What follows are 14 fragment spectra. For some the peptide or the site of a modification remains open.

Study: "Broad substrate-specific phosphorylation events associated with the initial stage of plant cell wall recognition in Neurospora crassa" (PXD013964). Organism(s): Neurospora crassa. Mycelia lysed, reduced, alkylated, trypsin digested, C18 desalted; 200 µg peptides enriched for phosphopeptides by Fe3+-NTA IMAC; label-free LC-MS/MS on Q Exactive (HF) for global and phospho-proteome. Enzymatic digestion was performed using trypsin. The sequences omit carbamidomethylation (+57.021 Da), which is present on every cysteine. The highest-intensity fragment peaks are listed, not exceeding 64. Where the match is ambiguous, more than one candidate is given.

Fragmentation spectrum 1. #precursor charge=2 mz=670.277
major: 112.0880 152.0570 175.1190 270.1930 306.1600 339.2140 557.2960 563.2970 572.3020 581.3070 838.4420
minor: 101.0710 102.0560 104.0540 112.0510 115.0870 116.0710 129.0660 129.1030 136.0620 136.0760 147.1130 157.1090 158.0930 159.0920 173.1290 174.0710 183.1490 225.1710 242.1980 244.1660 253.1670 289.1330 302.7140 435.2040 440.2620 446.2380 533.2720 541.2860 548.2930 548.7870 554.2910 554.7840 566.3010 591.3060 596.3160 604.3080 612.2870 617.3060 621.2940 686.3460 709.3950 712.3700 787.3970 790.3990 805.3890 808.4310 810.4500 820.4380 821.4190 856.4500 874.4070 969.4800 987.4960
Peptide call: RLS[Phospho]TSS[Phospho]IEMR - 0.80; else RLS[Phospho]TS[Phospho]SIEMR - 0.15
Annotated peaks (top candidate):
m/z 102.0560: imm E
m/z 104.0540: imm M
m/z 112.0880: imm R-NH3
m/z 157.1090: y1-H2O
m/z 158.0930: y1-NH3
m/z 175.1190: y1
m/z 242.1980: a2
m/z 253.1670: b2-NH3
m/z 270.1930: b2
m/z 289.1330: y2-NH3
m/z 306.1600: y2
m/z 339.2140: b3-H3PO4
m/z 435.2040: y3
m/z 440.2620: b4-H3PO4
m/z 548.2930: y4
m/z 617.3060: y5-H3PO4
m/z 621.2940: prec-H3PO4++
m/z 805.3890: y7-H3PO4

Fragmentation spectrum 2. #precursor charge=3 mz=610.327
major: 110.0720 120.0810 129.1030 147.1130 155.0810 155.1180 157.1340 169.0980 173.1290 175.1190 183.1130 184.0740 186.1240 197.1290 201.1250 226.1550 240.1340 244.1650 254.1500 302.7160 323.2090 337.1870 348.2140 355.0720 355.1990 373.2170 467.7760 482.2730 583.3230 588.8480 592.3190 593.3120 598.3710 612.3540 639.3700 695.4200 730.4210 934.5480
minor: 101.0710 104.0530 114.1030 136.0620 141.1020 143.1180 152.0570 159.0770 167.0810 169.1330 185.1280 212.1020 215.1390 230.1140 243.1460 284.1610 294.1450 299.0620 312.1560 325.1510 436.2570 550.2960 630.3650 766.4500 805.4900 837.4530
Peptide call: ASIT[Phospho]VTGGKPAAPPKPTR - 0.75; else ASITVT[Phospho]GGKPAAPPKPTR - 0.20
Annotated peaks (top candidate):
m/z 159.0770: b2
m/z 175.1190: y1
m/z 240.1340: internal PAA
m/z 243.1460: internal GGK
m/z 244.1650: a3
m/z 254.1500: b3-H2O
m/z 323.2090: internal PPK
m/z 337.1870: internal PAAP
m/z 348.2140: y6++
m/z 355.1990: b4-H3PO4
m/z 373.2170: y3
m/z 467.7760: y9++
m/z 588.8480: y12++
m/z 598.3710: y5
m/z 630.3650: y13-H2O++
m/z 639.3700: y13++
m/z 695.4200: y6
m/z 730.4210: y15-H3PO4++
m/z 766.4500: y7
m/z 934.5480: y9

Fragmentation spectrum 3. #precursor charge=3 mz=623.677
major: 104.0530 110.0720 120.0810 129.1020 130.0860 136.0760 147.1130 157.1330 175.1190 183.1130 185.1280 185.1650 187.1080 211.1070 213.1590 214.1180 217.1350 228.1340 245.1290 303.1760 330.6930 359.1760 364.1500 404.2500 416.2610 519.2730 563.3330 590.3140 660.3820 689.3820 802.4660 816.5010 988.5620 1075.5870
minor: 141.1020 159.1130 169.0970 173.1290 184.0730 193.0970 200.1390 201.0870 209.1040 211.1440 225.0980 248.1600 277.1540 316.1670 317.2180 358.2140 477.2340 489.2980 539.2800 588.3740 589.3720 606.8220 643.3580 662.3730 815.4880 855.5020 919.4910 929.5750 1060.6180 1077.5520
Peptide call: VLAEYLASGYLVADSGLK - 0.90; else LNMLLAHSGGTLPFLAGR with an M+1 precursor - 0.05
Annotated peaks (top candidate):
m/z 129.1020: y1-H2O
m/z 130.0860: y1-NH3
m/z 136.0760: imm Y
m/z 147.1130: y1
m/z 159.1130: y3++
m/z 185.1650: a2
m/z 213.1590: b2
m/z 317.2180: y3
m/z 364.1500: internal AEY
m/z 404.2500: y4
m/z 477.2340: internal LAEY
m/z 519.2730: y5
m/z 590.3140: y6
m/z 689.3820: b6
m/z 802.4660: y8

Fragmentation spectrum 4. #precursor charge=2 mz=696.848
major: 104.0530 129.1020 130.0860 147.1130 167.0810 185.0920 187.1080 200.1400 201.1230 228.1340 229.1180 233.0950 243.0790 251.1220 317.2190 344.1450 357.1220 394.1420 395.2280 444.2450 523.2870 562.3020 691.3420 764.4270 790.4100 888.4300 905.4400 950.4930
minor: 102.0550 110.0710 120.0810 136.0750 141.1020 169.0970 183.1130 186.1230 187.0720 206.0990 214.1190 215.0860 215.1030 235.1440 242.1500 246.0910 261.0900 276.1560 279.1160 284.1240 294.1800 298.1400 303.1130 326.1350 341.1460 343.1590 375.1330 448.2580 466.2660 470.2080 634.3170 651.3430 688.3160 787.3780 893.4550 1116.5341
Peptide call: DLDVGELQGATFK - 0.90
Annotated peaks:
m/z 102.0550: imm E
m/z 120.0810: imm F
m/z 129.1020: y1-H2O
m/z 130.0860: y1-NH3
m/z 147.1130: y1
m/z 187.0720: internal GE
m/z 187.1080: internal DV-CO
m/z 201.1230: a2
m/z 215.1030: internal DV
m/z 229.1180: b2
m/z 242.1500: internal LQ
m/z 294.1800: y2
m/z 326.1350: b3-H2O
m/z 344.1450: b3
m/z 395.2280: y3
m/z 448.2580: y4-H2O
m/z 466.2660: y4
m/z 523.2870: y5
m/z 634.3170: y6-NH3
m/z 651.3430: y6
m/z 764.4270: y7
m/z 950.4930: y9

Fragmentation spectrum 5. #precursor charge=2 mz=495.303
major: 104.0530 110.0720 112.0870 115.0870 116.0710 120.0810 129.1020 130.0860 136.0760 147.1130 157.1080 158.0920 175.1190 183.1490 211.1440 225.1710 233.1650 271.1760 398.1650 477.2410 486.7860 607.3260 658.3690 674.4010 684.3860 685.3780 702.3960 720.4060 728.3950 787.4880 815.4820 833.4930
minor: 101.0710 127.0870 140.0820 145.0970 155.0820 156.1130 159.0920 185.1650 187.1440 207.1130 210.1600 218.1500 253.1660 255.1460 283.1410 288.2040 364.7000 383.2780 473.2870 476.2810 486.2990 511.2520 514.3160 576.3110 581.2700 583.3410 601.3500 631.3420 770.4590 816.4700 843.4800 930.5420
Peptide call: RLLMSTLR - 0.90
Annotated peaks:
m/z 104.0530: imm M
m/z 112.0870: imm R-NH3
m/z 157.1080: y1-H2O
m/z 158.0920: y1-NH3
m/z 175.1190: y1
m/z 253.1660: b2-NH3
m/z 271.1760: y2-NH3
m/z 288.2040: y2
m/z 383.2780: b3
m/z 476.2810: y4
m/z 486.2990: prec-H2O++
m/z 486.7860: prec-NH3++
m/z 514.3160: b4
m/z 583.3410: b5-H2O
m/z 601.3500: b5
m/z 607.3260: y5
m/z 674.4010: a6
m/z 684.3860: b6-H2O
m/z 685.3780: b6-NH3
m/z 702.3960: b6
m/z 720.4060: y6
m/z 787.4880: a7
m/z 815.4820: b7
m/z 816.4700: y7-NH3
m/z 833.4930: y7

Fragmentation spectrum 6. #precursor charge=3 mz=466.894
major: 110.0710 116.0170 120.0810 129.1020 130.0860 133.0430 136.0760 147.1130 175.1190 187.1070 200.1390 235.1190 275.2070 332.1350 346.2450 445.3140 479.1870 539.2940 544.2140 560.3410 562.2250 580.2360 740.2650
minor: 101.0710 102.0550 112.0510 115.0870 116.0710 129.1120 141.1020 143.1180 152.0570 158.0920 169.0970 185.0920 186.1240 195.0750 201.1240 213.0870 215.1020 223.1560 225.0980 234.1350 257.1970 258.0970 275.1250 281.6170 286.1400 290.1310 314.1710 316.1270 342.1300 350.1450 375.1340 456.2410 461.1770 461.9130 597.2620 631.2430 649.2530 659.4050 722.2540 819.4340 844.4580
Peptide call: HPDETCVDVAKK - 0.99
Annotated peaks:
m/z 102.0550: imm E
m/z 110.0710: imm H
m/z 129.1020: y1-H2O
m/z 130.0860: y1-NH3
m/z 133.0430: imm C(cam)
m/z 147.1130: y1
m/z 185.0920: internal PD-CO
m/z 187.1070: internal VD-CO
m/z 200.1390: internal AK
m/z 213.0870: internal PD
m/z 215.1020: internal VD
m/z 223.1560: y4++
m/z 235.1190: b2
m/z 257.1970: y2-H2O
m/z 275.2070: y2
m/z 281.6170: b5-H2O++
m/z 286.1400: internal DVA
m/z 314.1710: internal VDV
m/z 332.1350: b3-H2O
m/z 342.1300: internal PDE
m/z 346.2450: y3
m/z 350.1450: b3
m/z 375.1340: internal CVD
m/z 445.3140: y4
m/z 461.1770: b4-H2O
m/z 479.1870: b4
m/z 560.3410: y5
m/z 562.2250: b5-H2O
m/z 580.2360: b5
m/z 659.4050: y6
m/z 722.2540: b6-H2O
m/z 740.2650: b6
m/z 819.4340: y7

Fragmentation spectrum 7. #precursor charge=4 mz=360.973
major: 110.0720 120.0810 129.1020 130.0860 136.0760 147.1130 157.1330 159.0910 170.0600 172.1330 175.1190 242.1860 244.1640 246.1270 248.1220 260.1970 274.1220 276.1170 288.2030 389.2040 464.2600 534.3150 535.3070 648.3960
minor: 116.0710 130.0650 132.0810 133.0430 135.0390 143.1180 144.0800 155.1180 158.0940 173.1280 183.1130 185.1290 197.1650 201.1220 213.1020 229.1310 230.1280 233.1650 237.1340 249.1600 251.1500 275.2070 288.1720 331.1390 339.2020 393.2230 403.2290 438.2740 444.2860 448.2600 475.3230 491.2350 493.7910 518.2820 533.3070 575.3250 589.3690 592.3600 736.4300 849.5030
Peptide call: KLNVHLFNSLKK - 0.99
Annotated peaks:
m/z 110.0720: imm H
m/z 120.0810: imm F
m/z 129.1020: y1-H2O
m/z 130.0860: y1-NH3
m/z 147.1130: y1
m/z 242.1860: b2
m/z 275.2070: y2
m/z 288.1720: b5-NH3++
m/z 339.2020: b3-NH3
m/z 438.2740: b4-NH3
m/z 464.2600: internal LNVH
m/z 475.3230: y4
m/z 493.7910: y8++
m/z 518.2820: b9-H2O++
m/z 534.3150: y9-H2O++
m/z 575.3250: b5-NH3
m/z 589.3690: y5
m/z 592.3600: b5
m/z 736.4300: y6
m/z 849.5030: y7

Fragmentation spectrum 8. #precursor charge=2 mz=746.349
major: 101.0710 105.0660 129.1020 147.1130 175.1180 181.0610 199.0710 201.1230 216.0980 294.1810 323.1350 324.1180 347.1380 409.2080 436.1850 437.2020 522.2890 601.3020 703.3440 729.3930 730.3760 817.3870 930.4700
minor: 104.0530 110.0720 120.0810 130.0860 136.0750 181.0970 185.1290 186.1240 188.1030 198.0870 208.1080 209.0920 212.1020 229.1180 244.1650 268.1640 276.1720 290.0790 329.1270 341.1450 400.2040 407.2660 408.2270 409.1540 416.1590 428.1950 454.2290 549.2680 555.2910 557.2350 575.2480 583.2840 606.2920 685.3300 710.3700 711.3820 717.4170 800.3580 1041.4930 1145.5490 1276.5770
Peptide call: SQMSQINPGLCEK - 0.99
Annotated peaks:
m/z 101.0710: imm Q
m/z 104.0530: imm M
m/z 129.1020: y1-H2O
m/z 130.0860: y1-NH3
m/z 147.1130: y1
m/z 188.1030: a2
m/z 198.0870: b2-H2O
m/z 199.0710: b2-NH3
m/z 216.0980: b2
m/z 268.1640: internal PGL
m/z 329.1270: b3-H2O
m/z 347.1380: b3
m/z 416.1590: b4-H2O
m/z 428.1950: internal PGLC
m/z 436.1850: y3
m/z 549.2680: y4
m/z 557.2350: internal PGLCE
m/z 606.2920: y5
m/z 685.3300: y6-H2O
m/z 703.3440: y6
m/z 800.3580: y7-NH3
m/z 817.3870: y7
m/z 930.4700: y8
m/z 1041.4930: y9-NH3
m/z 1145.5490: y10

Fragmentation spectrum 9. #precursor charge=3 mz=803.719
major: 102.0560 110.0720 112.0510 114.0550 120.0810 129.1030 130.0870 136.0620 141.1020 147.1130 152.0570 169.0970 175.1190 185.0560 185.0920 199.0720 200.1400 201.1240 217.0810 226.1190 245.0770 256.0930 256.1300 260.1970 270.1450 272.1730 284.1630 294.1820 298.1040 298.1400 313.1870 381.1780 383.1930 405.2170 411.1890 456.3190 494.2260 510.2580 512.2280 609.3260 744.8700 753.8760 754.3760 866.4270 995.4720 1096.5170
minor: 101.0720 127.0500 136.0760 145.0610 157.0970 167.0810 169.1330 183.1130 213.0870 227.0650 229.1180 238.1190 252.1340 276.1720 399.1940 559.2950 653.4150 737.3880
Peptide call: GSEDPASLAKTPTTEEAS[Phospho]TPVLK - 0.25; else GSEDPASLAKTPTTEEAST[Phospho]PVLK - 0.20; else GSEDPASLAKT[Phospho]PTTEEASTPVLK - 0.05; else GSEDPASLAKTPTT[Phospho]EEASTPVLK - 0.05
Annotated peaks (top candidate):
m/z 102.0560: imm E
m/z 127.0500: b2-H2O
m/z 129.1030: y1-H2O
m/z 130.0870: y1-NH3
m/z 145.0610: b2
m/z 147.1130: y1
m/z 256.0930: b3-H2O
m/z 260.1970: y2
m/z 456.3190: y4

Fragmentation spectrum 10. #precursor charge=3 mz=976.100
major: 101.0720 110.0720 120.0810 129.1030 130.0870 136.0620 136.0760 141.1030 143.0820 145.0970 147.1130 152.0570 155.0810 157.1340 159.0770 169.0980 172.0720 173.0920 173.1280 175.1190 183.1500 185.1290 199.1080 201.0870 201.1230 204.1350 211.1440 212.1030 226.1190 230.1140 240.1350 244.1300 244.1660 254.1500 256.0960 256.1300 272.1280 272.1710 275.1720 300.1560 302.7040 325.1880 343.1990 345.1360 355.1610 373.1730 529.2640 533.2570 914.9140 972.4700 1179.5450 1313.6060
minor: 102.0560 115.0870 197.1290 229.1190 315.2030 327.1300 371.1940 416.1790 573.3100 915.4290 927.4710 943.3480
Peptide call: TAAEVADSAALLDEGTPEDRVS[Phospho]DEEAGK - 0.85; else TAAEVADSAALLDEGT[Phospho]PEDRVSDEEAGK - 0.05
Annotated peaks (top candidate):
m/z 102.0560: imm E
m/z 129.1030: y1-H2O
m/z 130.0870: y1-NH3
m/z 145.0970: a2
m/z 147.1130: y1
m/z 155.0810: b2-H2O
m/z 173.0920: b2
m/z 204.1350: y2
m/z 212.1030: internal SAA-H2O
m/z 226.1190: b3-H2O
m/z 230.1140: internal SAA
m/z 244.1300: b3
m/z 256.1300: internal GTP
m/z 275.1720: y3
m/z 300.1560: internal AEV
m/z 343.1990: internal SAAL
m/z 355.1610: b4-H2O
m/z 371.1940: internal AAEV
m/z 373.1730: b4
m/z 533.2570: y5
m/z 914.9140: y17-H3PO4++
m/z 972.4700: y9-H3PO4
m/z 1313.6060: y12-H3PO4

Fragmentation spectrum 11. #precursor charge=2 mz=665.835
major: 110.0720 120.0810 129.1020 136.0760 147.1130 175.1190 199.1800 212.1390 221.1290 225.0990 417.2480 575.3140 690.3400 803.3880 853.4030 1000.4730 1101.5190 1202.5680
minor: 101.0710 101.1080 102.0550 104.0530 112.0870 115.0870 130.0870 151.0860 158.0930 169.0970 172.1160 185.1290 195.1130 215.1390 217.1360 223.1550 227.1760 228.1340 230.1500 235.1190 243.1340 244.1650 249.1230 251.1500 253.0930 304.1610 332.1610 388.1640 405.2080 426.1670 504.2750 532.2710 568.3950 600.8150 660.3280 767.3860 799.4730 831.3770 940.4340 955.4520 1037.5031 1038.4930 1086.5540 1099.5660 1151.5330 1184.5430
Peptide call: KTTFYDAVTER - 0.99
Annotated peaks:
m/z 101.1080: a1
m/z 102.0550: imm E
m/z 112.0870: imm R-NH3
m/z 120.0810: imm F
m/z 136.0760: imm Y
m/z 158.0930: y1-NH3
m/z 175.1190: y1
m/z 212.1390: b2-H2O
m/z 221.1290: internal TF-CO
m/z 230.1500: b2
m/z 249.1230: internal TF
m/z 304.1610: y2
m/z 405.2080: y3
m/z 426.1670: internal FYD
m/z 504.2750: y4
m/z 575.3140: y5
m/z 690.3400: y6
m/z 853.4030: y7
m/z 1000.4730: y8
m/z 1101.5190: y9
m/z 1202.5680: y10

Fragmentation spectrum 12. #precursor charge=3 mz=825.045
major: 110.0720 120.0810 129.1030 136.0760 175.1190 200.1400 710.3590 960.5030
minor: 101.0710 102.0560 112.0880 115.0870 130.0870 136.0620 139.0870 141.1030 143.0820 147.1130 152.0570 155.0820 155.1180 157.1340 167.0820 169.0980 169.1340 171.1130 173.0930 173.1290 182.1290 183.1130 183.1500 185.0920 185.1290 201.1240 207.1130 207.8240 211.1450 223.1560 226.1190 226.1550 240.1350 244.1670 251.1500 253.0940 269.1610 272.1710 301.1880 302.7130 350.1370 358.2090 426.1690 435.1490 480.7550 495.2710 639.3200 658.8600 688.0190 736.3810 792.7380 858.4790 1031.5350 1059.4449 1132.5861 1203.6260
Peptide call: AKS[Phospho]YSDFYDIATAHLAGSHGGPK - 0.55; else AKSYS[Phospho]DFYDIATAHLAGSHGGPK - 0.35
Annotated peaks (top candidate):
m/z 110.0720: imm H
m/z 120.0810: imm F
m/z 129.1030: y1-H2O
m/z 130.0870: y1-NH3
m/z 136.0760: imm Y
m/z 147.1130: y1
m/z 155.0820: internal GP
m/z 157.1340: internal IA-CO
m/z 173.0930: internal AT
m/z 182.1290: b2-H2O
m/z 183.1130: b2-NH3
m/z 185.1290: internal IA
m/z 200.1400: b2
m/z 223.1560: internal HL-CO
m/z 226.1550: y2-H2O
m/z 244.1670: y2
m/z 251.1500: internal HL
m/z 269.1610: b3-H3PO4
m/z 301.1880: y3
m/z 350.1370: internal SDF
m/z 358.2090: y4
m/z 426.1690: internal DFY
m/z 480.7550: y10++
m/z 495.2710: y5
m/z 639.3200: y7
m/z 658.8600: y14++
m/z 710.3590: y8
m/z 960.5030: y10
m/z 1031.5350: y11
m/z 1059.4449: b9-H3PO4
m/z 1132.5861: y12
m/z 1203.6260: y13

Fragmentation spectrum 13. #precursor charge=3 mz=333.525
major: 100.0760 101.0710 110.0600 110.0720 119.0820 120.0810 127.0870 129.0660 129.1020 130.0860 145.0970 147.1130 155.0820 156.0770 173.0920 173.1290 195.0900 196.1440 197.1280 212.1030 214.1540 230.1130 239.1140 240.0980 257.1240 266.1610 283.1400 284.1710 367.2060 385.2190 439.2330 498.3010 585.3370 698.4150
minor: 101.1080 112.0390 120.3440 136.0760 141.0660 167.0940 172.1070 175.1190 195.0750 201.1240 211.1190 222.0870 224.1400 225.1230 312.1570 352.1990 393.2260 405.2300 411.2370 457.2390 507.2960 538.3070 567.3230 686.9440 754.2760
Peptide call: ATQLSLTHK - 0.99
Annotated peaks:
m/z 101.0710: imm Q
m/z 101.1080: imm K
m/z 110.0720: imm H
m/z 129.1020: y1-H2O
m/z 130.0860: y1-NH3
m/z 145.0970: a2
m/z 147.1130: y1
m/z 155.0820: b2-H2O
m/z 173.0920: b2
m/z 173.1290: internal LS-CO
m/z 201.1240: internal LS
m/z 211.1190: internal TH-CO
m/z 212.1030: internal TQ-H2O
m/z 230.1130: internal TQ
m/z 239.1140: internal TH
m/z 266.1610: y2-H2O
m/z 283.1400: b3-H2O
m/z 284.1710: y2
m/z 352.1990: internal LTH
m/z 367.2060: y3-H2O
m/z 385.2190: y3
m/z 405.2300: y7-NH3++
m/z 439.2330: internal SLTH
m/z 498.3010: y4
m/z 567.3230: y5-H2O
m/z 585.3370: y5
m/z 698.4150: y6

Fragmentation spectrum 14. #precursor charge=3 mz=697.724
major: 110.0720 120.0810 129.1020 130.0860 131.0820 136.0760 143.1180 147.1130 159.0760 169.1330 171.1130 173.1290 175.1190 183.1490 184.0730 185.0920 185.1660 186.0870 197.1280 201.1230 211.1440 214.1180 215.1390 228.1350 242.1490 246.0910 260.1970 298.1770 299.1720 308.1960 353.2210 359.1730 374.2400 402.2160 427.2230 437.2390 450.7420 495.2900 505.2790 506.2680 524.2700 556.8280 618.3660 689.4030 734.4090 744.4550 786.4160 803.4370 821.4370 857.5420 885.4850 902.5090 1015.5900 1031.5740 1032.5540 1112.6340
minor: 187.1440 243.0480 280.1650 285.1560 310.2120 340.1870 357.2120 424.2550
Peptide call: GTPPLESPLSPLVNALMNLK - 0.99
Annotated peaks:
m/z 129.1020: y1-H2O
m/z 130.0860: y1-NH3
m/z 131.0820: a2
m/z 147.1130: y1
m/z 159.0760: b2
m/z 228.1350: a3
m/z 260.1970: y2
m/z 280.1650: internal SPL-H2O
m/z 285.1560: internal VNA
m/z 298.1770: internal SPL
m/z 299.1720: internal NAL
m/z 308.1960: internal PPL
m/z 310.2120: internal PLV
m/z 340.1870: internal PLE
m/z 357.2120: y3-NH3
m/z 359.1730: internal LMN
m/z 374.2400: y3
m/z 424.2550: internal PLVN
m/z 437.2390: internal PPLE
m/z 495.2900: internal PLVNA
m/z 505.2790: y4
m/z 524.2700: internal PPLES
m/z 556.8280: y10++
m/z 618.3660: y5
m/z 689.4030: y6
m/z 786.4160: y7-NH3
m/z 803.4370: y7
m/z 885.4850: y8-NH3
m/z 902.5090: y8
m/z 1015.5900: y9
m/z 1112.6340: y10